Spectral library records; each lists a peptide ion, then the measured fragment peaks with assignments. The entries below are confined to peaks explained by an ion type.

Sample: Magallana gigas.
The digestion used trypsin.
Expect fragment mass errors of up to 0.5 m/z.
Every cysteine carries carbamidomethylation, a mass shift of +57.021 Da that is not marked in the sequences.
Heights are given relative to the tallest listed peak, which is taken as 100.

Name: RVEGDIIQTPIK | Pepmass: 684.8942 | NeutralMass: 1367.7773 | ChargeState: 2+
357.31|17 <y3 or a3>
385.28|15 <b3>
458.34|11 <y4>
557.26|27 <b5>
558.31|8 <b5+i>
586.30|16 <y5>
670.31|14 <b6>
676.07|100 <p-H2O²⁺>
783.36|17 <b7>
812.51|20 <y7>
813.48|9 <y7+i>
911.45|19 <b8>
912.45|8 <b8+i>
984.51|14 <y9>
994.46|9 <b9-H2O>
1012.48|31 <b9>
1013.47|13 <b9+i>
1222.63|12 <b11>
//
Reliability: 0.99

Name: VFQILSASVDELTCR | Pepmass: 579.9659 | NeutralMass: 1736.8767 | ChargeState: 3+
335.23|32 <y2>
436.25|100 <y3>
437.30|20 <y3+i>
464.45|57 <b9-H2O²⁺>
488.33|26 <b4>
490.33|21 <y8²⁺>
525.77|26 <y9²⁺>
549.28|50 <y4>
569.40|58 <y10²⁺>
601.39|45 <b5>
602.44|20 <b5+i>
626.05|18 <y11²⁺>
651.99|49 <b12²⁺>
673.61|26 <y12-H2O²⁺>
678.36|18 <y5>
688.39|25 <b6>
702.27|42 <b13²⁺>
746.61|24 <y13²⁺>
793.40|58 <y6>
1189.56|19 <b11>
//
Reliability: 0.99

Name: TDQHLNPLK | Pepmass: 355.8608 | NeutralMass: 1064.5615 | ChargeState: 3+
129.09|6 <y1-H2O>
147.08|6 <y1>
189.09|6 <a2>
217.11|18 <b2>
292.73|6 <y5²⁺>
340.22|8 <y3-NH3>
349.99|57 <p-H2O³⁺>
425.40|46 <y7²⁺>
471.33|6 <y4>
482.89|100 <y8²⁺>
//
Reliability: 0.95